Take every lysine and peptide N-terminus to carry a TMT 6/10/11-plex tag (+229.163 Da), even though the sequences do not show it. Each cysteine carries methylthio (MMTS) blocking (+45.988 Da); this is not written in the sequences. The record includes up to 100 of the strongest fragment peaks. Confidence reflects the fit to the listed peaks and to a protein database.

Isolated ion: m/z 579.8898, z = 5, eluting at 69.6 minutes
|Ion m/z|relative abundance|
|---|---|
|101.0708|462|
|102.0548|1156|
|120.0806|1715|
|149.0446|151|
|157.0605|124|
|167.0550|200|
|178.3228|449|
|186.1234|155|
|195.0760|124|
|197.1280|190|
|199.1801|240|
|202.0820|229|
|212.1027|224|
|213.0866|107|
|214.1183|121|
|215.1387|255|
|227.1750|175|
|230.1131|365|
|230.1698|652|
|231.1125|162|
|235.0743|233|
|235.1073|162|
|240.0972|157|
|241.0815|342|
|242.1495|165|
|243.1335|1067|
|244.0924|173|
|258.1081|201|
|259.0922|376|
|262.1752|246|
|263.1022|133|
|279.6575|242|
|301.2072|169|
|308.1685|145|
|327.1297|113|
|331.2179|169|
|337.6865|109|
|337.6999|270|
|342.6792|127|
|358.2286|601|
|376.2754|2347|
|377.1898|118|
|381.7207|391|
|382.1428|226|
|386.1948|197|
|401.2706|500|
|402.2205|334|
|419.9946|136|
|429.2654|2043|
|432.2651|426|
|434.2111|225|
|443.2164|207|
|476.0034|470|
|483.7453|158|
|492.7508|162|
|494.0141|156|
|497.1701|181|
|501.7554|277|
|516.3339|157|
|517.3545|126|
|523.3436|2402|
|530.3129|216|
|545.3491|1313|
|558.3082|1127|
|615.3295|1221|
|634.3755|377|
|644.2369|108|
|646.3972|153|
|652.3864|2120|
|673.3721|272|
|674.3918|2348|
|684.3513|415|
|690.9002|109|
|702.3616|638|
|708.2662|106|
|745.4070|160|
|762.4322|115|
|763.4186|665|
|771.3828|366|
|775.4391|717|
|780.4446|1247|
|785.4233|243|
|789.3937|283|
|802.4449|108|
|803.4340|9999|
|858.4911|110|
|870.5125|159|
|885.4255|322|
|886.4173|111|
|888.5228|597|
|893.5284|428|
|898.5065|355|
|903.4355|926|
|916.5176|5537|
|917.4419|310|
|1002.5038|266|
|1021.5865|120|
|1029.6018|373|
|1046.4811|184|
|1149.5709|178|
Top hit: AGAEGSSNVFSM[Oxidation]FDQTQIQEFK
How sure: 0.99
Lower-ranked matches: -
Mods: oxidation on M12; Molecular formula: C121[13C]8H197N29[15N]2O42S; Share of listed intensity explained: 42%; Bonds covered: 16 of 21; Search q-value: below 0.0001; Precursor neutral mass: 2894.413 Da
Peak identities: 101.0708 = immonium Q, 102.0548 = immonium E, 120.0806 = immonium F, 230.1698 = whole tag, 240.0972 = int(GAE-H2O), 258.1081 = int(GAE), 262.1752 = y2^2, 301.2072 = b1, 358.2286 = b2, 376.2754 = y1, 381.7207 = y4-H2O^2, 382.1428 = int(FSM[Oxidation]), 401.2706 = a3, 429.2654 = b3, 497.1701 = int(SM[Oxidation]FD), 523.3436 = y2, 530.3129 = a4, 558.3082 = b4, 615.3295 = b5, 634.3755 = y3-H2O, 652.3864 = y3, 684.3513 = b6-H2O, 702.3616 = b6, 762.4322 = y4-H2O, 763.4186 = y4-NH3, 771.3828 = b7-H2O, 780.4446 = y4, 789.3937 = b7, 885.4255 = b8-H2O, 886.4173 = b8-NH3, 893.5284 = y5, 903.4355 = b8, 1002.5038 = b9, 1021.5865 = y6, 1149.5709 = b10

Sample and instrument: Sample: Mus musculus. Proteins were proteolysed with trypsin. Measurements were performed with Orbitrap Fusion Lumos as the instrument.